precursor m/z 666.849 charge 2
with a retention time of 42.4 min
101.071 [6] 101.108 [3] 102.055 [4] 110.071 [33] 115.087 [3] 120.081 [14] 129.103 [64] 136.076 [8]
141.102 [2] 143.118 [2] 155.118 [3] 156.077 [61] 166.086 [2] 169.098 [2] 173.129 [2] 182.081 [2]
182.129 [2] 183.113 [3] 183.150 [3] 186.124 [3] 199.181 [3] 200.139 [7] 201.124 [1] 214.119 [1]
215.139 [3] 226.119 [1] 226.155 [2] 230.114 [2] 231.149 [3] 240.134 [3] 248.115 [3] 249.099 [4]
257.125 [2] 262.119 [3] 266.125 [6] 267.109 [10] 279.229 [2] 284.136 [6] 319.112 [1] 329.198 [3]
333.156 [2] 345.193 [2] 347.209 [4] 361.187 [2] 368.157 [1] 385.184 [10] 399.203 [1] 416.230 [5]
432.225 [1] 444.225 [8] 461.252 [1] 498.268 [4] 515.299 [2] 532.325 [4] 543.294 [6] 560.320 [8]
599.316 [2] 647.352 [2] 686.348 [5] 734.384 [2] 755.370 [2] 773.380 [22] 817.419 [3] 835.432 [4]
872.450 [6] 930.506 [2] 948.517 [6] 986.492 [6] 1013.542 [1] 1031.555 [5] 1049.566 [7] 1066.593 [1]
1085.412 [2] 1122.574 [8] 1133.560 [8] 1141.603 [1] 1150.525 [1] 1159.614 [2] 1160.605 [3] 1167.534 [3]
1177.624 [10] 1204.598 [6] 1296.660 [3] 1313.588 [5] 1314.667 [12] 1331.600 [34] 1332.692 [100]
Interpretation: KAFNVSSTLTQH (confidence 99%)
Chemical formula: C58H93N17O19
Intensity explained: 67%
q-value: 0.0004
From protein: Zinc finger protein 724 (ZNF724, A8MTY0)
Taxon: Homo sapiens
Labelled peaks: imm(Q) = 101.071, a1 = 101.108, imm(H) = 110.071, imm(F) = 120.081, y1 = 156.077, b2-H2O = 182.129, b2-NH3 = 183.113, internal-NV-CO = 186.124, b2 = 200.139, internal-NV = 214.119, internal-TL = 215.139, internal-TQ = 230.114, internal-FN = 262.119, y2-H2O = 266.125, y2-NH3 = 267.109, y2 = 284.136, b3-H2O = 329.198, internal-AFN = 333.156, b3 = 347.209, internal-FNV = 361.187, y3-NH3 = 368.157, y3 = 385.184, internal-AFNV = 432.225, b4-NH3 = 444.225, b4 = 461.252, y4 = 498.268, a5 = 532.325, b5-NH3 = 543.294, b5 = 560.320, y5 = 599.316, b6 = 647.352, y6 = 686.348, b7 = 734.384, y7-H2O = 755.370, y7 = 773.380, b8-H2O = 817.419, b8 = 835.432, y8 = 872.450, b9-H2O = 930.506, b9 = 948.517, y9 = 986.492, b10-H2O = 1031.555, b10 = 1049.566, y10 = 1133.560, b11-H2O = 1159.614, b11-NH3 = 1160.605, b11 = 1177.624, y11 = 1204.598, parent = 1332.692

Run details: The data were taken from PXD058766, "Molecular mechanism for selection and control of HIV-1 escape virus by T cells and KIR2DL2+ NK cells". Species listed for the study: Homo sapiens and Human immunodeficiency virus 1. Sample details: strain: CD4.221-C*12:02; material: B lymphoblastoid cells; treatment: HIV-1 NL4-3 PolV472A infection; genotype: virus Pol V472A mutant; time: 3 days post infection; extract: HLA class I peptides (W6/32 immunoprecipitation); fraction: even fraction pool. Take into account that no protease digestion was applied to these peptides. The instrument was Q Exactive HF.